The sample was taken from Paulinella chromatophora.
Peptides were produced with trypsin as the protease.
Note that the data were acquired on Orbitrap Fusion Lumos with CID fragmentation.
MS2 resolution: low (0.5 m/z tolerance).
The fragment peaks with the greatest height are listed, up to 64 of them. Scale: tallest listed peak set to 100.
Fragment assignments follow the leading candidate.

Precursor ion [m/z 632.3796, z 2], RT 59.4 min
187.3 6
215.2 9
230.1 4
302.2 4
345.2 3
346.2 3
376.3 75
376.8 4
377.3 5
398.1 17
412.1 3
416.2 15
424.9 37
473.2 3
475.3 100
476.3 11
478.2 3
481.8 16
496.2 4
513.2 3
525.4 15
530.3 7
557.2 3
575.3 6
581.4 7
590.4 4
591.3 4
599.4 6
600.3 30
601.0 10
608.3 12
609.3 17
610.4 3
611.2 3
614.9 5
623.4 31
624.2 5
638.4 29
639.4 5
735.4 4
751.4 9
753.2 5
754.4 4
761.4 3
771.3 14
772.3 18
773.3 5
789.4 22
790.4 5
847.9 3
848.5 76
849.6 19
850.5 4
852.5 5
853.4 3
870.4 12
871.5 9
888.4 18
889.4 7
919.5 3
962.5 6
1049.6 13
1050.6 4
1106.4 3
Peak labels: y1 376.3, y2 475.3, y3 638.4, y4 751.4, y5 848.5, y5^2 424.9, y6 962.5, y6^2 481.8, y7 1049.6, y7^2 525.4, b2 215.2, b3 302.2, b4 416.2, b5 513.2, b7 789.4, b8 888.4, b4-H2O 398.1, b5-NH3 496.2, b6-H2O 608.3, b6-NH3 609.3, b7-H2O 771.3, b7-NH3 772.3, b8-H2O 870.4, a7 761.4, parent-H2O^2 623.4, y2 M+1 476.3, b6-NH3 M+1 610.4, y3 M+1 639.4, b7-NH3 M+1 773.3, b7 M+1 790.4, y5 M+1 849.6, b8 M+1 889.4, y7 M+1 1050.6
Proposed peptide: TLSNPLYVK(tmt)
Probability correct: 99%
Also possible: n/a
Theoretical neutral mass: 1262.7437 Da
Mass error: +0.7 ppm
Explained intensity: 79%
Cleavages seen: 7 of 8
Protein match: dihydroxy-acid dehydratase (ilvD, B1X452)
Location: 348-356